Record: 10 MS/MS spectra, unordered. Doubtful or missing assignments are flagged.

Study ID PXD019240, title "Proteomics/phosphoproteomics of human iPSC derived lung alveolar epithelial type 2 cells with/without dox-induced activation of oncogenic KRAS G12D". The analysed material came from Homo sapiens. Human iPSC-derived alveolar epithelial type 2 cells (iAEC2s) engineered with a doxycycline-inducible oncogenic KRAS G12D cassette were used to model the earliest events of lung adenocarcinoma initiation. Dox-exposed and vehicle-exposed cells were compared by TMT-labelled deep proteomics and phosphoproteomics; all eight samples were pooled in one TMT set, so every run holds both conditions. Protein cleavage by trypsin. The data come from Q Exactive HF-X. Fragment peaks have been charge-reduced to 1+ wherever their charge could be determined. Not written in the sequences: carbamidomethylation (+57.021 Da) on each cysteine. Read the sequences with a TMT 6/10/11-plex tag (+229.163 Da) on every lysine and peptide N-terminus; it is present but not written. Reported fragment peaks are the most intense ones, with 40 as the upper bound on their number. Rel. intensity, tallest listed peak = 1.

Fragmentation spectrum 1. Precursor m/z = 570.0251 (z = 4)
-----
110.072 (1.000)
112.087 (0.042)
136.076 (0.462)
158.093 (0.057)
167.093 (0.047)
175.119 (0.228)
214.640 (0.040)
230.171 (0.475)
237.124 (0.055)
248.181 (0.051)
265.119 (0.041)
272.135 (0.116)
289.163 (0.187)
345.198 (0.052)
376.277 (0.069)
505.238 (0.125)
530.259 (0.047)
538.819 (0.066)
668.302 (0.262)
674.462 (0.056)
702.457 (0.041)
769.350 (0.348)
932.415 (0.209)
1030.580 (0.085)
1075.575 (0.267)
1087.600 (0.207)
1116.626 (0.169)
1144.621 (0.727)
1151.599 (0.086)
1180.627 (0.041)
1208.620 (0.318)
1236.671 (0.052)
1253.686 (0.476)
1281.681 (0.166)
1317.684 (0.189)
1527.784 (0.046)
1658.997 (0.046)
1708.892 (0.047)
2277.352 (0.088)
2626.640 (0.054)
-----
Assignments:
- imm(H), 110.072
- b7-CH4SO, 1144.621
- tag ion, 230.171
- imm(Y), 136.076
- y6, 769.350
- b7, 1208.620
- y5, 668.302
- y1, 175.119
- y7, 932.415
- b6-CH4SO, 1087.600
- y2, 289.163
- b8-CH4SO, 1281.681
- y4, 505.238
- y2-NH3, 272.135
- b6, 1151.599
- b5-CH4SO, 1030.580
- y1-NH3, 158.093
- a2, 674.462
- int(YT-CO), 237.124
- b1, 345.198
- imm(R-NH3), 112.087
- a7, 1180.627
- b2, 702.457
- int(YT), 265.119
Best hit: DKMM[Oxidation]NGGHYTYSENR, probability 0.50; alternatively DKM[Oxidation]MNGGHYTYSENR, probability 0.45
Neutral mass: 2276.071 Da

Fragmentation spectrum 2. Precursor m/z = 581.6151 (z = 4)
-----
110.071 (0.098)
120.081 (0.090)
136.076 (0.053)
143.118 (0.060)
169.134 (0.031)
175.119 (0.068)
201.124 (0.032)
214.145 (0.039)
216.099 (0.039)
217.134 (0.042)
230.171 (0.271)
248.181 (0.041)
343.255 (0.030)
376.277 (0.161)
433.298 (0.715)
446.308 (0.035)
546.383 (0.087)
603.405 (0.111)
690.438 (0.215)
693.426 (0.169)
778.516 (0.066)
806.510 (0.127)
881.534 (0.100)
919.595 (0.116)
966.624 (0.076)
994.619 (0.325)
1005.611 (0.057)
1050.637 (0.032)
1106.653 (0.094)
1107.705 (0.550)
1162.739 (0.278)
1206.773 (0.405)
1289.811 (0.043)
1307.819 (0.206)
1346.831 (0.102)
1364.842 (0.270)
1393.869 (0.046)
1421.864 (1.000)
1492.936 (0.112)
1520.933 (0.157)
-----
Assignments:
- b9, 1421.864
- y2, 433.298
- b5, 1107.705
- b6, 1206.773
- b4, 994.619
- tag ion, 230.171
- b8, 1364.842
- y5, 690.438
- b7, 1307.819
- y1, 376.277
- b10, 1520.933
- a10, 1492.936
- y4, 603.405
- b8-H2O, 1346.831
- b3, 881.534
- y3, 546.383
- a4, 966.624
- imm(Y), 136.076
- a9, 1393.869
- b7-H2O, 1289.811
- int(TGG), 216.099
- int(VT), 201.124
Best hit: MKYILVTGGVISGIGK, probability 0.99
Theoretical neutral mass: 2322.4317 Da
Precursor error: -0.2 ppm
Neutral mass: 2322.431 Da

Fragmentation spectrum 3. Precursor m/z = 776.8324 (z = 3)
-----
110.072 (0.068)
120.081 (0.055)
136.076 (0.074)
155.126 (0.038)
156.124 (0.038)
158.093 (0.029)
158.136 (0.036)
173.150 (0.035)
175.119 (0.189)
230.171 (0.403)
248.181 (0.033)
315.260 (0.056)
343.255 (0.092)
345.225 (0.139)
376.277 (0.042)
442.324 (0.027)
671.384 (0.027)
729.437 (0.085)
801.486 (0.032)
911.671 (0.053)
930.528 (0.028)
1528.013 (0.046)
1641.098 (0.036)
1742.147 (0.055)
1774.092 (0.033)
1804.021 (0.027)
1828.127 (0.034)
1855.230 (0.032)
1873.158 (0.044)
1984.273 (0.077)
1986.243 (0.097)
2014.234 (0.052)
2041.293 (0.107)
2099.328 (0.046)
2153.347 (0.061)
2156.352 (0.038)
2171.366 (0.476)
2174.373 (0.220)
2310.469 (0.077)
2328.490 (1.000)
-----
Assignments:
- p, 2328.490
- tag ion, 230.171
- y1, 175.119
- y3, 345.225
- b12, 2041.293
- y13, 1986.243
- b1, 343.255
- int(KEEL), 729.437
- b11, 1984.273
- a1, 315.260
- b9, 1742.147
- b7, 1528.013
- y12, 1873.158
- b8, 1641.098
- y11, 1774.092
- y7, 801.486
- b10, 1855.230
- y1-NH3, 158.093
- y8, 930.528
Best hit: ILVKKEELTLEGIR, probability 0.99
Theoretical neutral mass: 2327.4761 Da
Precursor error: -0.3 ppm
Neutral mass: 2327.475 Da

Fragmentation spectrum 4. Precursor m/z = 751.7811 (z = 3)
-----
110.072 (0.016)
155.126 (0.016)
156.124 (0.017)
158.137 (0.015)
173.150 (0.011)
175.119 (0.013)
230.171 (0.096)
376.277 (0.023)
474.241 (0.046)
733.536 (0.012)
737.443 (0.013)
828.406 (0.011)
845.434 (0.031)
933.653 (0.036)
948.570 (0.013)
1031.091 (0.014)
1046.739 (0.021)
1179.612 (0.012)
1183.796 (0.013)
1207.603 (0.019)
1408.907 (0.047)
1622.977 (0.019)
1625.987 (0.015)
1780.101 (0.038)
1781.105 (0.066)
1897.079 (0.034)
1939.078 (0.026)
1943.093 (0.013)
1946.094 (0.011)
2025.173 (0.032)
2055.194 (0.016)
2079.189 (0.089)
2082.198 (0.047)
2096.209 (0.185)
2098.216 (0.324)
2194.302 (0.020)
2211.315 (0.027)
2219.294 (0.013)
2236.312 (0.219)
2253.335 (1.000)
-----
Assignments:
- p, 2253.335
- tag ion, 230.171
- y12 13C, 1781.105
- y9, 1408.907
- b2, 474.241
- y12, 1780.101
- y4, 933.653
- b5, 845.434
- y1, 376.277
- y5, 1046.739
- b9, 1207.603
- imm(H), 110.072
- y6, 1183.796
- a9, 1179.612
- y2, 733.536
- b5-NH3, 828.406
Best hit: EDSQRPGAHLTVKK, probability 0.90
Theoretical neutral mass: 2252.3209 Da
Precursor error: +0.2 ppm
Neutral mass: 2252.321 Da

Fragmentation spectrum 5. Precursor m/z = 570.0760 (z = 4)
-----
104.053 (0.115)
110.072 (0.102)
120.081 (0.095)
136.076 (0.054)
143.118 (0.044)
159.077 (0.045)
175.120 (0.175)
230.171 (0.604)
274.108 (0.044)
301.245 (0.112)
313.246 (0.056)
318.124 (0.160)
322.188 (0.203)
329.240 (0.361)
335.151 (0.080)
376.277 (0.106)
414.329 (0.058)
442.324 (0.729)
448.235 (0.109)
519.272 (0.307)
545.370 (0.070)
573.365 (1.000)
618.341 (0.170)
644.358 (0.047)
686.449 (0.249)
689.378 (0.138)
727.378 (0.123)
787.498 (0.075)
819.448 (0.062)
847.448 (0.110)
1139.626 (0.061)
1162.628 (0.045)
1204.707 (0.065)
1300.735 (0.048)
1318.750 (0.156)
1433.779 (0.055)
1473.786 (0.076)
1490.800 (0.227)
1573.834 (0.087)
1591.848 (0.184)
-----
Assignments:
- b3, 573.365
- b2, 442.324
- tag ion, 230.171
- b1, 329.240
- y4, 519.272
- b4, 686.449
- y12, 1490.800
- y13, 1591.848
- y1, 175.120
- y5, 618.341
- y2-NH3, 318.124
- y10, 1318.750
- y6, 689.378
- imm(M), 104.053
- a1, 301.245
- y8, 847.448
- y3, 448.235
- y13-H2O, 1573.834
- y2, 335.151
- y12-NH3, 1473.786
- b5, 787.498
- a3, 545.370
- y9, 1204.707
- a2, 414.329
- y11, 1433.779
- y10-H2O, 1300.735
- int(GDNK), 644.358
- int(TG), 159.077
Best hit: VIMITGDNKGTAVAICR, probability 0.99
Theoretical neutral mass: 2276.2750 Da
Precursor error: -0.1 ppm
Neutral mass: 2276.275 Da

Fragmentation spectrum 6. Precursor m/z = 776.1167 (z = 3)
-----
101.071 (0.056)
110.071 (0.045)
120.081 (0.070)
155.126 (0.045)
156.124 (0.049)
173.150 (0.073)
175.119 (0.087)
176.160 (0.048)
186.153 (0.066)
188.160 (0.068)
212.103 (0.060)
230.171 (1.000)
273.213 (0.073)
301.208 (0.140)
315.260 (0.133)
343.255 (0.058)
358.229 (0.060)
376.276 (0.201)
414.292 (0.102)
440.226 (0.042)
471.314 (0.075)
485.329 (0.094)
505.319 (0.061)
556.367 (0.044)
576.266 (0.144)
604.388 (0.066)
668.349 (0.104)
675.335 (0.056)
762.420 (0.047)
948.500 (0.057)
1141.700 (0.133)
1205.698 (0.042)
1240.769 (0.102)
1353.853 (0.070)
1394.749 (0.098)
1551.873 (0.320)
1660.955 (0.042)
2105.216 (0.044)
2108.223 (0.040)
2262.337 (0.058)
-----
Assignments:
- tag ion, 230.171
- a1, 315.260
- b6-CH4SO, 1141.700
- y6, 668.349
- b7-CH4SO, 1240.769
- y1, 175.119
- b8-CH4SO, 1353.853
- b1, 343.255
- imm(Q), 101.071
- y4-NH3, 440.226
- b6, 1205.698
Best hit: IM[Oxidation]KQTEVLLQPNPNAR, probability 0.90
Theoretical neutral mass: 2325.3244 Da
Precursor error: +1.6 ppm
Neutral mass: 2325.328 Da

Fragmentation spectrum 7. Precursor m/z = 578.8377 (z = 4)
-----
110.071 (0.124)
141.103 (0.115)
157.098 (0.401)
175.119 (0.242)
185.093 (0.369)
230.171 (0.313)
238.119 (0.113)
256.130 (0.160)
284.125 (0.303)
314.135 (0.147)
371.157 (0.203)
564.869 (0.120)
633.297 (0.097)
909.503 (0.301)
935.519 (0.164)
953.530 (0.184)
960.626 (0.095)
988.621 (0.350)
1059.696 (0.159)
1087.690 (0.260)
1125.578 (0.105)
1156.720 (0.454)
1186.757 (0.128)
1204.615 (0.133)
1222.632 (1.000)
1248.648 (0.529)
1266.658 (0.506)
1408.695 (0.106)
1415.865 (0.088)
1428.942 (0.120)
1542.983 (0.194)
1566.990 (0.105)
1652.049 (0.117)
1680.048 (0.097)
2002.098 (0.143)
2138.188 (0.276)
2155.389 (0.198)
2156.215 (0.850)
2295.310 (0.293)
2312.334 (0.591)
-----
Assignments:
- p, 2312.334
- tag ion, 230.171
- y1, 175.119
- b7, 1542.983
- imm(H), 110.071
- b6, 1428.942
- a8, 1652.049
- b8, 1680.048
- y5, 633.297
Best hit: KELKLENHQENSR, probability 0.90
Theoretical neutral mass: 2311.3217 Da
Precursor error: +0.0 ppm
Neutral mass: 2311.322 Da

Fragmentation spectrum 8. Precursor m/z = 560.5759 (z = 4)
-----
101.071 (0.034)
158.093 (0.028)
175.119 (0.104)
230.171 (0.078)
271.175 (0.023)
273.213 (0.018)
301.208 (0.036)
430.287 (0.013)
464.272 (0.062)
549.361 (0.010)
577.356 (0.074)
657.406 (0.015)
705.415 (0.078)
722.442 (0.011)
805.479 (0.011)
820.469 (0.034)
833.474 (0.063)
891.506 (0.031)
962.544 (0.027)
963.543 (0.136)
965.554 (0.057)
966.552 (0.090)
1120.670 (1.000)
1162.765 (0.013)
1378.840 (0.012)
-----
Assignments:
- y1, 175.119
- tag ion, 230.171
- imm(Q), 101.071
- y1-NH3, 158.093
- b2, 430.287
- y8, 1162.765
- y10, 1378.840
Best hit: SLESSQTDLKLVAHPR, probability 0.90
Theoretical neutral mass: 2238.2738 Da
Precursor error: +0.3 ppm
Neutral mass: 2238.274 Da

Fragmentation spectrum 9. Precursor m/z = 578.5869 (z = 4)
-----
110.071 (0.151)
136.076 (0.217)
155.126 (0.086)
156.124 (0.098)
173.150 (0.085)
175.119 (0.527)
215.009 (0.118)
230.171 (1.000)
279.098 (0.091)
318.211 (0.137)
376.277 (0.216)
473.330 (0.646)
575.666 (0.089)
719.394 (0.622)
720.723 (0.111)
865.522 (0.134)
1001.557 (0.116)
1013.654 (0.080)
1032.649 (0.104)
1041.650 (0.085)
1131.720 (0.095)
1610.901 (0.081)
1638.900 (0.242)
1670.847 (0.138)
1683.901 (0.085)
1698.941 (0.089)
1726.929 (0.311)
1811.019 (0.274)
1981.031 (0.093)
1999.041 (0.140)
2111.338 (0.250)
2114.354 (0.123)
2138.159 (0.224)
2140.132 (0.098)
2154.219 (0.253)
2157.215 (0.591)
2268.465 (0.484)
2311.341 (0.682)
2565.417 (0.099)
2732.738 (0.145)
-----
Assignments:
- tag ion, 230.171
- p, 2311.341
- y2, 473.330
- b8, 1638.900
- y1, 376.277
- a8, 1610.901
Best hit: ASCKKCSESIPK, probability 0.60; alternatively anything else, probability 0.40
Neutral mass: 2310.318 Da

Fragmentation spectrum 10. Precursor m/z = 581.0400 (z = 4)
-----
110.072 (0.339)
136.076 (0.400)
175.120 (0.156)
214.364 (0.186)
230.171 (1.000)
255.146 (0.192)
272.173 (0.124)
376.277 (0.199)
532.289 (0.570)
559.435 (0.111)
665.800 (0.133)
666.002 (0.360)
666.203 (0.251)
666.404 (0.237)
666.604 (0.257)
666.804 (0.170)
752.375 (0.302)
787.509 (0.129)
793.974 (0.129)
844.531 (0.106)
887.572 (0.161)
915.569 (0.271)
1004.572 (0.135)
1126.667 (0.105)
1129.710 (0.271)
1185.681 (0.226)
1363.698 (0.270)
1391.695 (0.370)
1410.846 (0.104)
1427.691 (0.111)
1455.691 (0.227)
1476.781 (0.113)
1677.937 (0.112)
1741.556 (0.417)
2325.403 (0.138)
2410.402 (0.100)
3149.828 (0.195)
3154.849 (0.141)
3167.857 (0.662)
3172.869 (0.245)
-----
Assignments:
- tag ion, 230.171
- y4, 532.289
- imm(Y), 136.076
- y6, 752.375
- y2-NH3, 255.146
- y1, 175.120
- y2, 272.173
Best hit: GNMPQRGGGGGGSGGIGYPYPR, probability 0.60; alternatively anything else, probability 0.40
Neutral mass: 2320.131 Da